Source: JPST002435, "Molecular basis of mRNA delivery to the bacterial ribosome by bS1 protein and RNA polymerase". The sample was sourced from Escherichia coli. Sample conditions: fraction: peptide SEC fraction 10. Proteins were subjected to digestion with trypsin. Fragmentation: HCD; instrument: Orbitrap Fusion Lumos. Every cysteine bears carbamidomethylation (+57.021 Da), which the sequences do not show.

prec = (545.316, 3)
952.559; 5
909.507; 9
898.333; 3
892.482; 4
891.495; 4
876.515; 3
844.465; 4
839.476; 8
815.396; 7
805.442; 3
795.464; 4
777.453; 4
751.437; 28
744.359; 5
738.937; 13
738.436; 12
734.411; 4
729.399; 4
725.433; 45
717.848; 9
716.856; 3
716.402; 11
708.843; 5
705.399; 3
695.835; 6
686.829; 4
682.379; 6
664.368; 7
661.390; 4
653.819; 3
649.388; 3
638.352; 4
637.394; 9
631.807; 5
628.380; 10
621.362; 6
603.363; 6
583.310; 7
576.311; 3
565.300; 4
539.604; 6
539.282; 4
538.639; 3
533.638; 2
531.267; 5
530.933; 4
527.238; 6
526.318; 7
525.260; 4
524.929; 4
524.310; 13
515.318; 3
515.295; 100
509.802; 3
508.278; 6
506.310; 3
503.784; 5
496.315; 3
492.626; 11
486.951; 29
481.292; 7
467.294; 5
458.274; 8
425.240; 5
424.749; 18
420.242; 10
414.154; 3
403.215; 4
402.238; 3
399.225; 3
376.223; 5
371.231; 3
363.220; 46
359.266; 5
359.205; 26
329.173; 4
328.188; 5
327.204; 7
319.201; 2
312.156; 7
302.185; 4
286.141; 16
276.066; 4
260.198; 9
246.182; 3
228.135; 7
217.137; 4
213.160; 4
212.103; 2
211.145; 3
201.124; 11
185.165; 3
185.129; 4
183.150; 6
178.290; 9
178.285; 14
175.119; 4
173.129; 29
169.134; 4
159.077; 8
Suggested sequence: GTPVDIVLNPLGVPSR
How sure: near certain, 99%
Alternatives: -
PTMs: none | Elemental formula: C73H124N20O22 | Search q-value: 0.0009 | Species: Escherichia coli | Cleavage: one end was not made by the enzyme | Order taken from the database: G1-T2, P3-I6, P14-S15
Explained peaks: 175.119 (y1); 359.205 (y3); 458.274 (y4); 515.295 (y5); 628.380 (y6); 725.433 (y7); 363.220 (y7 2+); 839.476 (y8); 420.242 (y8 2+); 952.559 (y9); 526.318 (y10 2+); 738.436 (y14 2+); 492.626 (y14 3+); 159.077 (b2); 583.310 (b6); 682.379 (b7); 795.464 (b8); 909.507 (b9); 565.300 (b6-H2O); 664.368 (b7-H2O); 777.453 (b8-H2O); 891.495 (b9-H2O); 892.482 (b9-NH3); 228.135 (a3); 183.150 (internal-PL-CO); 185.165 (internal-IV-CO); 211.145 (internal-PL); 212.103 (internal-NP); 213.160 (internal-IV); 312.156 (internal-PVD); 327.204 (internal-VLN); 328.188 (internal-VDI); 425.240 (internal-PVDI); 524.310 (internal-PVDIV); 637.394 (internal-PVDIVL); 738.937 (y14 2+ isotope)